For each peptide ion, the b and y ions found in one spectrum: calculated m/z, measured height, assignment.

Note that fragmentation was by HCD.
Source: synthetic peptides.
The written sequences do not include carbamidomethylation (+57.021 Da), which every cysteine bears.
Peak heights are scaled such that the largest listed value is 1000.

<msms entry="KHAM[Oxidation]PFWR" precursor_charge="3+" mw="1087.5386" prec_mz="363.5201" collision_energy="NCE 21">
<ms2>
<ion moz="169.103" intensity="20" assignment="b3^2+"/>
<ion moz="175.119" intensity="70" assignment="y1"/>
<ion moz="242.620" intensity="250" assignment="b4^2+"/>
<ion moz="266.161" intensity="40" assignment="b2"/>
<ion moz="291.147" intensity="50" assignment="b5^2+"/>
<ion moz="303.163" intensity="520" assignment="y4^2+"/>
<ion moz="337.198" intensity="130" assignment="b3"/>
<ion moz="361.198" intensity="1000" assignment="y2"/>
<ion moz="364.681" intensity="90" assignment="b6^2+"/>
<ion moz="376.681" intensity="60" assignment="y5^2+"/>
<ion moz="412.200" intensity="10" assignment="y6^2+"/>
<ion moz="480.729" intensity="110" assignment="y7^2+"/>
<ion moz="484.234" intensity="110" assignment="b4"/>
<ion moz="508.267" intensity="300" assignment="y3"/>
<ion moz="605.319" intensity="910" assignment="y4"/>
</ms2>
</msms>

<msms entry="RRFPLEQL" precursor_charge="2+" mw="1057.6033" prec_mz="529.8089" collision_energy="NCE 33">
<ms2>
<ion moz="132.102" intensity="100" assignment="y1"/>
<ion moz="260.160" intensity="110" assignment="y2"/>
<ion moz="279.169" intensity="20" assignment="b4^2+"/>
<ion moz="313.210" intensity="140" assignment="b2"/>
<ion moz="335.711" intensity="120" assignment="b5^2+"/>
<ion moz="400.232" intensity="1000" assignment="b6^2+"/>
<ion moz="460.278" intensity="80" assignment="b3"/>
<ion moz="464.262" intensity="400" assignment="b7^2+"/>
<ion moz="599.340" intensity="170" assignment="y5"/>
<ion moz="670.415" intensity="40" assignment="b5"/>
<ion moz="746.408" intensity="110" assignment="y6"/>
<ion moz="799.457" intensity="80" assignment="b6"/>
<ion moz="902.509" intensity="150" assignment="y7"/>
</ms2>
</msms>

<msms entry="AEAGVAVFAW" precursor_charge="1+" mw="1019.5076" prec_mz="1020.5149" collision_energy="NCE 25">
<ms2>
<ion moz="201.087" intensity="30" assignment="b2"/>
<ion moz="205.097" intensity="60" assignment="y1"/>
<ion moz="272.124" intensity="70" assignment="b3"/>
<ion moz="276.134" intensity="120" assignment="y2"/>
<ion moz="329.146" intensity="60" assignment="b4"/>
<ion moz="423.203" intensity="110" assignment="y3"/>
<ion moz="428.214" intensity="310" assignment="b5"/>
<ion moz="499.251" intensity="1000" assignment="b6"/>
<ion moz="522.271" intensity="110" assignment="y4"/>
<ion moz="593.308" intensity="110" assignment="y5"/>
<ion moz="598.320" intensity="930" assignment="b7"/>
<ion moz="692.377" intensity="10" assignment="y6"/>
<ion moz="745.388" intensity="680" assignment="b8"/>
<ion moz="749.398" intensity="30" assignment="y7"/>
<ion moz="816.425" intensity="580" assignment="b9"/>
<ion moz="820.435" intensity="40" assignment="y8"/>
</ms2>
</msms>

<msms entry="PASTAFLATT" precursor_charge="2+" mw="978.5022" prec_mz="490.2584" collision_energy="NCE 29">
<ms2>
<ion moz="120.066" intensity="970" assignment="y1"/>
<ion moz="169.097" intensity="450" assignment="b2"/>
<ion moz="221.113" intensity="1000" assignment="y2"/>
<ion moz="256.129" intensity="500" assignment="b3"/>
<ion moz="292.150" intensity="40" assignment="y3"/>
<ion moz="357.177" intensity="110" assignment="b4"/>
<ion moz="405.234" intensity="40" assignment="y4"/>
<ion moz="428.214" intensity="310" assignment="b5"/>
<ion moz="552.303" intensity="100" assignment="y5"/>
<ion moz="575.282" intensity="980" assignment="b6"/>
<ion moz="688.366" intensity="480" assignment="b7"/>
<ion moz="759.404" intensity="280" assignment="b8"/>
<ion moz="860.451" intensity="40" assignment="b9"/>
</ms2>
</msms>

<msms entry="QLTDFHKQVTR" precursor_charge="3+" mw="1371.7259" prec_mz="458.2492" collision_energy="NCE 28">
<ms2>
<ion moz="175.119" intensity="70" assignment="y1"/>
<ion moz="242.150" intensity="30" assignment="b2"/>
<ion moz="276.167" intensity="40" assignment="y2"/>
<ion moz="316.198" intensity="90" assignment="y5^2+"/>
<ion moz="375.235" intensity="80" assignment="y3"/>
<ion moz="384.727" intensity="190" assignment="y6^2+"/>
<ion moz="458.262" intensity="1000" assignment="y7^2+"/>
<ion moz="503.294" intensity="250" assignment="y4"/>
<ion moz="515.775" intensity="240" assignment="y8^2+"/>
<ion moz="566.299" intensity="690" assignment="y9^2+"/>
<ion moz="622.841" intensity="90" assignment="y10^2+"/>
<ion moz="631.389" intensity="190" assignment="y5"/>
<ion moz="768.448" intensity="40" assignment="y6"/>
</ms2>
</msms>

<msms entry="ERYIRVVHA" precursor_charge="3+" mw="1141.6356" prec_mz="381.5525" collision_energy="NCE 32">
<ms2>
<ion moz="227.114" intensity="140" assignment="y2"/>
<ion moz="286.151" intensity="60" assignment="b2"/>
<ion moz="291.180" intensity="10" assignment="y5^2+"/>
<ion moz="326.182" intensity="30" assignment="y3"/>
<ion moz="347.722" intensity="20" assignment="y6^2+"/>
<ion moz="359.703" intensity="830" assignment="b5^2+"/>
<ion moz="409.238" intensity="510" assignment="b6^2+"/>
<ion moz="425.251" intensity="20" assignment="y4"/>
<ion moz="429.253" intensity="90" assignment="y7^2+"/>
<ion moz="449.214" intensity="50" assignment="b3"/>
<ion moz="458.772" intensity="1000" assignment="b7^2+"/>
<ion moz="527.301" intensity="180" assignment="b8^2+"/>
<ion moz="562.298" intensity="30" assignment="b4"/>
<ion moz="817.468" intensity="20" assignment="b6"/>
<ion moz="916.536" intensity="20" assignment="b7"/>
</ms2>
</msms>

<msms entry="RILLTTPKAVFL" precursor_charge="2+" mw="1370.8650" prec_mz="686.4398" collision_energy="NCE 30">
<ms2>
<ion moz="132.102" intensity="70" assignment="y1"/>
<ion moz="270.192" intensity="20" assignment="b2"/>
<ion moz="279.170" intensity="250" assignment="y2"/>
<ion moz="378.239" intensity="20" assignment="y3"/>
<ion moz="383.277" intensity="60" assignment="b3"/>
<ion moz="462.305" intensity="40" assignment="b8^2+"/>
<ion moz="496.361" intensity="150" assignment="b4"/>
<ion moz="497.824" intensity="1000" assignment="b9^2+"/>
<ion moz="547.358" intensity="600" assignment="b10^2+"/>
<ion moz="577.371" intensity="20" assignment="y5"/>
<ion moz="597.408" intensity="200" assignment="b5"/>
<ion moz="620.892" intensity="110" assignment="b11^2+"/>
<ion moz="674.424" intensity="50" assignment="y6"/>
<ion moz="698.456" intensity="860" assignment="b6"/>
<ion moz="795.509" intensity="10" assignment="b7"/>
<ion moz="923.604" intensity="170" assignment="b8"/>
<ion moz="994.641" intensity="110" assignment="b9"/>
<ion moz="1093.709" intensity="100" assignment="b10"/>
</ms2>
</msms>

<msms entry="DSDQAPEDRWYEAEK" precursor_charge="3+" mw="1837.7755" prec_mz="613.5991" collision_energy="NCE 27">
<ms2>
<ion moz="147.113" intensity="30" assignment="y1"/>
<ion moz="203.066" intensity="140" assignment="b2"/>
<ion moz="276.155" intensity="20" assignment="y2"/>
<ion moz="318.093" intensity="50" assignment="b3"/>
<ion moz="347.193" intensity="40" assignment="y3"/>
<ion moz="446.152" intensity="50" assignment="b4"/>
<ion moz="476.235" intensity="20" assignment="y4"/>
<ion moz="517.189" intensity="80" assignment="b5"/>
<ion moz="548.757" intensity="70" assignment="y8^2+"/>
<ion moz="661.804" intensity="1000" assignment="y10^2+"/>
<ion moz="697.323" intensity="730" assignment="y11^2+"/>
<ion moz="761.352" intensity="240" assignment="y12^2+"/>
<ion moz="818.866" intensity="400" assignment="y13^2+"/>
<ion moz="862.382" intensity="30" assignment="y14^2+"/>
</ms2>
</msms>

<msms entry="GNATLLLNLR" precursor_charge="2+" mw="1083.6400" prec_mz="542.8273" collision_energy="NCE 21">
<ms2>
<ion moz="172.072" intensity="450" assignment="b2"/>
<ion moz="175.119" intensity="380" assignment="y1"/>
<ion moz="243.109" intensity="420" assignment="b3"/>
<ion moz="288.203" intensity="510" assignment="y2"/>
<ion moz="344.156" intensity="300" assignment="b4"/>
<ion moz="402.246" intensity="830" assignment="y3"/>
<ion moz="457.241" intensity="210" assignment="b5"/>
<ion moz="457.295" intensity="120" assignment="y8^2+"/>
<ion moz="515.330" intensity="910" assignment="y4"/>
<ion moz="570.325" intensity="240" assignment="b6"/>
<ion moz="628.414" intensity="1000" assignment="y5"/>
<ion moz="683.409" intensity="190" assignment="b7"/>
<ion moz="741.498" intensity="940" assignment="y6"/>
<ion moz="797.452" intensity="150" assignment="b8"/>
<ion moz="842.546" intensity="840" assignment="y7"/>
<ion moz="910.536" intensity="110" assignment="b9"/>
<ion moz="913.583" intensity="390" assignment="y8"/>
</ms2>
</msms>

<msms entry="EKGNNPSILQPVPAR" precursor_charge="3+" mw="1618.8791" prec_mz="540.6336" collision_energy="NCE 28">
<ms2>
<ion moz="175.119" intensity="20" assignment="y1"/>
<ion moz="270.169" intensity="80" assignment="y5^2+"/>
<ion moz="343.209" intensity="140" assignment="y3"/>
<ion moz="364.172" intensity="20" assignment="b7^2+"/>
<ion moz="420.714" intensity="20" assignment="b8^2+"/>
<ion moz="442.277" intensity="20" assignment="y4"/>
<ion moz="477.256" intensity="30" assignment="b9^2+"/>
<ion moz="539.330" intensity="1000" assignment="y5"/>
<ion moz="541.285" intensity="40" assignment="b10^2+"/>
<ion moz="543.252" intensity="40" assignment="b5"/>
<ion moz="667.389" intensity="120" assignment="y6"/>
<ion moz="727.337" intensity="50" assignment="b7"/>
<ion moz="780.473" intensity="70" assignment="y7"/>
<ion moz="840.421" intensity="160" assignment="b8"/>
<ion moz="893.557" intensity="20" assignment="y8"/>
<ion moz="953.505" intensity="60" assignment="b9"/>
<ion moz="1081.564" intensity="30" assignment="b10"/>
</ms2>
</msms>

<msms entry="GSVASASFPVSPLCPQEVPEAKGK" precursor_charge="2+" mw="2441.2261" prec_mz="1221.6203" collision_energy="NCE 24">
<ms2>
<ion moz="204.134" intensity="42" assignment="y2"/>
<ion moz="332.229" intensity="97" assignment="y3"/>
<ion moz="403.266" intensity="111" assignment="y4"/>
<ion moz="473.235" intensity="83" assignment="b6"/>
<ion moz="560.267" intensity="125" assignment="b7"/>
<ion moz="629.362" intensity="1000" assignment="y6"/>
<ion moz="707.336" intensity="222" assignment="b8"/>
<ion moz="728.430" intensity="153" assignment="y7"/>
<ion moz="770.395" intensity="42" assignment="y14^2+"/>
<ion moz="804.389" intensity="42" assignment="b9"/>
<ion moz="857.473" intensity="42" assignment="y8"/>
<ion moz="868.456" intensity="319" assignment="y16^2+"/>
<ion moz="903.457" intensity="111" assignment="b10"/>
<ion moz="941.990" intensity="208" assignment="y17^2+"/>
<ion moz="985.531" intensity="208" assignment="y9"/>
<ion moz="990.489" intensity="153" assignment="b11"/>
<ion moz="1021.025" intensity="139" assignment="y19^2+"/>
<ion moz="1064.541" intensity="167" assignment="y20^2+"/>
<ion moz="1082.584" intensity="375" assignment="y10"/>
<ion moz="1100.059" intensity="97" assignment="y21^2+"/>
<ion moz="1148.568" intensity="42" assignment="b23^2+"/>
<ion moz="1149.594" intensity="42" assignment="y22^2+"/>
<ion moz="1242.615" intensity="153" assignment="y11"/>
<ion moz="1360.657" intensity="181" assignment="b14"/>
<ion moz="1452.752" intensity="431" assignment="y13"/>
<ion moz="1539.784" intensity="319" assignment="y14"/>
<ion moz="1585.768" intensity="28" assignment="b16"/>
<ion moz="1638.852" intensity="42" assignment="y15"/>
<ion moz="1714.811" intensity="28" assignment="b17"/>
<ion moz="1735.905" intensity="903" assignment="y16"/>
<ion moz="1813.879" intensity="250" assignment="b18"/>
<ion moz="1882.973" intensity="69" assignment="y17"/>
<ion moz="1970.005" intensity="42" assignment="y18"/>
</ms2>
</msms>

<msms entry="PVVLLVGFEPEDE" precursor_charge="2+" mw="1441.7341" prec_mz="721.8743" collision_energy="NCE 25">
<ms2>
<ion moz="148.060" intensity="70" assignment="y1"/>
<ion moz="197.128" intensity="50" assignment="b2"/>
<ion moz="263.087" intensity="210" assignment="y2"/>
<ion moz="296.197" intensity="130" assignment="b3"/>
<ion moz="409.281" intensity="190" assignment="b4"/>
<ion moz="489.183" intensity="1000" assignment="y4"/>
<ion moz="522.365" intensity="350" assignment="b5"/>
<ion moz="618.225" intensity="110" assignment="y5"/>
<ion moz="621.433" intensity="370" assignment="b6"/>
<ion moz="678.455" intensity="70" assignment="b7"/>
<ion moz="822.315" intensity="180" assignment="y7"/>
<ion moz="825.523" intensity="110" assignment="b8"/>
<ion moz="921.384" intensity="80" assignment="y8"/>
<ion moz="954.566" intensity="310" assignment="b9"/>
<ion moz="1034.468" intensity="30" assignment="y9"/>
<ion moz="1180.661" intensity="40" assignment="b11"/>
</ms2>
</msms>

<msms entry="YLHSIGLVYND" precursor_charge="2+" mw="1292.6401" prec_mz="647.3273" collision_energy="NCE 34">
<ms2>
<ion moz="134.045" intensity="90" assignment="y1"/>
<ion moz="248.088" intensity="900" assignment="y2"/>
<ion moz="411.151" intensity="180" assignment="y3"/>
<ion moz="414.214" intensity="510" assignment="b3"/>
<ion moz="501.246" intensity="370" assignment="b4"/>
<ion moz="614.330" intensity="200" assignment="b5"/>
<ion moz="671.351" intensity="700" assignment="b6"/>
<ion moz="784.435" intensity="1000" assignment="b7"/>
<ion moz="883.504" intensity="580" assignment="b8"/>
</ms2>
</msms>